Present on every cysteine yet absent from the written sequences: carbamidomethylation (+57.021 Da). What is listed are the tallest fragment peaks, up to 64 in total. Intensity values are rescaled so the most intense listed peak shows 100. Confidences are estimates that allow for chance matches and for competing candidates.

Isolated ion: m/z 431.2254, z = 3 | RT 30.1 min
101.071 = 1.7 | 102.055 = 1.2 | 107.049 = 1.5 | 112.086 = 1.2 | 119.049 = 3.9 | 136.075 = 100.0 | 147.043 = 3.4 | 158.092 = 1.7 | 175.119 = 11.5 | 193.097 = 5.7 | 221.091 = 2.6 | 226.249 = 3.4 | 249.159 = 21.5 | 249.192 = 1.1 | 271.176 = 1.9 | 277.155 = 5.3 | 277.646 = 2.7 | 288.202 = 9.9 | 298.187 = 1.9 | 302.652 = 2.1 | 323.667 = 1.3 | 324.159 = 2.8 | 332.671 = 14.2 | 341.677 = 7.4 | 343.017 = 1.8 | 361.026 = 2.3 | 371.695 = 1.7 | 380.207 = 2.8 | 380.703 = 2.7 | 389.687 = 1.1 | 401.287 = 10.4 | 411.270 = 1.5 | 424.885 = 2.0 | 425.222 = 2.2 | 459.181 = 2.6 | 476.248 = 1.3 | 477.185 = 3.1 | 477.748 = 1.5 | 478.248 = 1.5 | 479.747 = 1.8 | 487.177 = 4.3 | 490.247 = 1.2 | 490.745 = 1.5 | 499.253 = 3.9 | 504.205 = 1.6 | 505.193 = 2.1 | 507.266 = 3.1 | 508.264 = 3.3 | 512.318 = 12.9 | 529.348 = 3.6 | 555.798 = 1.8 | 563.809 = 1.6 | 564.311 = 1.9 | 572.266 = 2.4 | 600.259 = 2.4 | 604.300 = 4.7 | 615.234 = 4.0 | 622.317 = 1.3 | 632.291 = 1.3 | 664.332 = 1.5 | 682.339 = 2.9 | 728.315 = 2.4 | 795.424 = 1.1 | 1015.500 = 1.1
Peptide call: YLGYLEQLLR and an aluminium ion in place of three protons (+23.958 Da), position not fixed by the fragments [0.90]
Source protein: Alpha-S1-casein (CSN1S1, P02662) | Position in protein: 106-115 | Species: Bos taurus
What each peak is: Q immonium at 101.071 | R-NH3 immonium at 112.086 | Y immonium at 136.075 | y1-NH3 at 158.092 | y1 at 175.119 | int GY-CO at 193.097 | int GY at 221.091 | a2 at 249.159 | y2-NH3 at 271.176 | b2 at 277.155 | y2 at 288.202 | y5-H2O++ at 332.671 | y5++ at 341.677 | y3 at 401.287 | precursor-H2O+++ at 425.222 | y7++ at 479.747 | int GYLE[Cation:Al] at 487.177 | y8-H2O++ at 499.253 | y8++ at 508.264 | y4-NH3 at 512.318 | y4 at 529.348 | y9-H2O++ at 555.798 | y5-H2O at 664.332 | y5 at 682.339 | y6 at 795.424 | y8 at 1015.500

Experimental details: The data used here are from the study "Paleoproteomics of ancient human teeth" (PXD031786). The biological material was derived from Homo sapiens. Conditions of this sample: material: ancient tooth. Enzyme: trypsin. Tandem mass spectra were obtained on Orbitrap Exploris 480.